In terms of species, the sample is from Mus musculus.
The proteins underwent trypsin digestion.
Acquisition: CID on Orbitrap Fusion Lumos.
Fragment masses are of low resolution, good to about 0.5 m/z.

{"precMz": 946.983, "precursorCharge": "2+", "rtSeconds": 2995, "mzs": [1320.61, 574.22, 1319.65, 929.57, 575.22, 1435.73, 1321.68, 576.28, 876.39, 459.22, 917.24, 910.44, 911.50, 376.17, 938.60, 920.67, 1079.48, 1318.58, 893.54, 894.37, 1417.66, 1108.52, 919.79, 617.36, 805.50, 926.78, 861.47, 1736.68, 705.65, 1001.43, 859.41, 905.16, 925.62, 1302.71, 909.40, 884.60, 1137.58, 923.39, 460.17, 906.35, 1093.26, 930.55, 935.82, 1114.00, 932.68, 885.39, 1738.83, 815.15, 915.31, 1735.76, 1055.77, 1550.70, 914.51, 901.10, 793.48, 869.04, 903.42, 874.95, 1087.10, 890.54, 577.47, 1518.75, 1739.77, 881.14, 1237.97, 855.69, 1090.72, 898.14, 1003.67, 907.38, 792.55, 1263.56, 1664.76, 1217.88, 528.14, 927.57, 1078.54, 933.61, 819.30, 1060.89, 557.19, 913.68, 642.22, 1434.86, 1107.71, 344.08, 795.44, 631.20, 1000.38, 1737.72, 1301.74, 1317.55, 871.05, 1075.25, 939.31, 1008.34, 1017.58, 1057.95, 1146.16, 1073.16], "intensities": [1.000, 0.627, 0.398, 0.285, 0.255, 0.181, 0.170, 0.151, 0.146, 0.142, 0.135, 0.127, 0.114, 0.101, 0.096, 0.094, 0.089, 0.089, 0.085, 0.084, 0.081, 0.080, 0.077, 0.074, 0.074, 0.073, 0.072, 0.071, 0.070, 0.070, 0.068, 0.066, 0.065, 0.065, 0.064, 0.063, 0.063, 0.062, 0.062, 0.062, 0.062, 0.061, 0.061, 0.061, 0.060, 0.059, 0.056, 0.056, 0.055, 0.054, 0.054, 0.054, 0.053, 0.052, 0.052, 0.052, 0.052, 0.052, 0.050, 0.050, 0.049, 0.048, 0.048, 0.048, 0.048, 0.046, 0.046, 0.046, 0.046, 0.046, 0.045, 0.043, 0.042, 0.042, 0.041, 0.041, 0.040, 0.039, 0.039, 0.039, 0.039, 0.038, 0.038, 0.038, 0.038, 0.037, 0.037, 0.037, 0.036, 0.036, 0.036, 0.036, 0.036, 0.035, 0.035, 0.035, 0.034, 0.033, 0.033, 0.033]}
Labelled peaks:
- 344.08: b_1
- 376.17: y_1
- 459.22: b_2
- 557.19: b_3-NH3
- 574.22: b_3
- 575.22: b_3 iso1
- 631.20: b_4
- 792.55: y_5
- 876.39: y_6-NH3
- 893.54: y_6
- 1000.38: b_8
- 1078.54: y_8
- 1301.74: y_11-H2O
- 1302.71: y_11-NH3
- 1317.55: b_11
- 1319.65: y_11
- 1417.66: y_12-NH3
Possible peptides:
  (+229.16)-NDDGPSGQTSESLK(+229.16), 0.99
Mods: a TMT 6/10/11-plex tag on the N-terminus and a TMT 6/10/11-plex tag on K14
Protein: SAFB-like transcription modulator (Sltm, Q8CH25)
Position in protein: 527-540
Organism: Mus musculus
Neutral mass: 1891.951 Da
Residues the ladder does not order: P5-S6, G7-Q8, S10-E11, S12-L13